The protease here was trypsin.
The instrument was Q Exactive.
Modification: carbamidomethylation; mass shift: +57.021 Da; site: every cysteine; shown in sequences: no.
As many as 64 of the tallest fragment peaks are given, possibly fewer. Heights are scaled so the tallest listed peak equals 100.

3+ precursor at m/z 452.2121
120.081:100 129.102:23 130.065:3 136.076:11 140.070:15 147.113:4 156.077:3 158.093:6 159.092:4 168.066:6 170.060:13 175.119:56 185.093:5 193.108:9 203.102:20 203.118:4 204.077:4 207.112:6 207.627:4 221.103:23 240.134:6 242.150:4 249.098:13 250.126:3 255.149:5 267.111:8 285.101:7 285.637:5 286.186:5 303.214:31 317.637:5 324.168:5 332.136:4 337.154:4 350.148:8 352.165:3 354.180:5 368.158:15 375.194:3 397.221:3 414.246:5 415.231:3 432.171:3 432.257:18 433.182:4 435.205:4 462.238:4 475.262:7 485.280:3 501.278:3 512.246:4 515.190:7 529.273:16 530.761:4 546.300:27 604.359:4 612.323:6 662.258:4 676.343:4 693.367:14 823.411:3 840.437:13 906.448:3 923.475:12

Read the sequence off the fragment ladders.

The 3+ precursor ion, m/z 452.2121, has neutral mass 1353.614 Da.

y-ion ladder, read starting at the C-terminus, from H2O plus a proton (19.018):
y1 175.119: +156.101 = R
y2 303.214: +128.095 = K
y3 432.257: +129.043 = E
y4 546.300: +114.043 = N
y5 693.367: +147.067 = F
y6 840.437: +147.070 = F
How far from the last y ion to MH+? 514.18 = an unassigned stretch

Take a proton (1.007) as the start and read the b series from the N-terminus:
b 368.158: +367.151 = an unassigned stretch
b 515.190: +147.032 = M(+15.99)
b 662.258: +147.068 = F

Sequence with mass gaps: <367.151>M(ox)FFNEKR.

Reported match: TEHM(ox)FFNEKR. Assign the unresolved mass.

TEH accounts for the 367.151 gap (calc. 367.149).
Peptide mass: 1353.614 Da (calculated).

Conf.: 0.99
Matched peaks: y1 175.119, y2 303.214, y3 432.257, y4 546.300, y5 693.367, y6 840.437, b3 368.158, b4 515.190, b5 662.258, y1-NH3 158.093, y2-NH3 286.186, y3-H2O 414.246, y3-NH3 415.231, y3-H2O 2+ 207.627, y4-NH3 529.273, y5-NH3 676.343, y6-NH3 823.411, y7-CH4SO 923.475, b3-H2O 350.148, a2 203.102, int(EH-H2O) 249.098, int(EH) 267.111, int(HM(ox)) 285.101, int(HM(ox)F) 432.171, immonium F 120.081